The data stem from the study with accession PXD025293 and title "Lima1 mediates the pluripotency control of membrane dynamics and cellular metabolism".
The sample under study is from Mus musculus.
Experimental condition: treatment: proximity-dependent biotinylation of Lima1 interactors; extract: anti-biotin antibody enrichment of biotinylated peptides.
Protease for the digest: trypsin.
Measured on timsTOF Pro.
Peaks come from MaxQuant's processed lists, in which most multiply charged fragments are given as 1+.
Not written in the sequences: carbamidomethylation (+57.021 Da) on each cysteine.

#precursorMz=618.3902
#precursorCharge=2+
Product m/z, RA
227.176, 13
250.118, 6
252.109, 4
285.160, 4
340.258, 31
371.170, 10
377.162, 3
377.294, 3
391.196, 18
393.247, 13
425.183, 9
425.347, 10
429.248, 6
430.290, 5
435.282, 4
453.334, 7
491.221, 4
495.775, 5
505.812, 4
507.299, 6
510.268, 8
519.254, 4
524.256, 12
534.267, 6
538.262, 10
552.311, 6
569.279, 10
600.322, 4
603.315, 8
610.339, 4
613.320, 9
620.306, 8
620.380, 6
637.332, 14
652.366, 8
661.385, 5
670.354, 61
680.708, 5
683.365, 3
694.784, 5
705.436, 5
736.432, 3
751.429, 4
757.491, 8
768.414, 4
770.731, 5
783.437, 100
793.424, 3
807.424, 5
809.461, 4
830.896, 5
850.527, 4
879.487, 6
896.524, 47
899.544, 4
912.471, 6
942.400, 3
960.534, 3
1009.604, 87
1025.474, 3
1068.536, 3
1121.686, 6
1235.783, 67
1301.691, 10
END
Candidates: {"LLLILYNFVK": 0.99}
Modified residues: none | Calculated monoisotopic mass: 1234.7689 Da | Order not fixed by the main ion series: Y6-N7, F8-K10
Annotation:
- 783.437: y6
- 1009.604: y8
- 670.354: y5
- 896.524: y7
- 340.258: b3
- 391.196: int LYN
- 393.247: y3
- 227.176: b2
- 538.262: int LYNF
- 425.183: int YNF
- 879.487: y7-NH3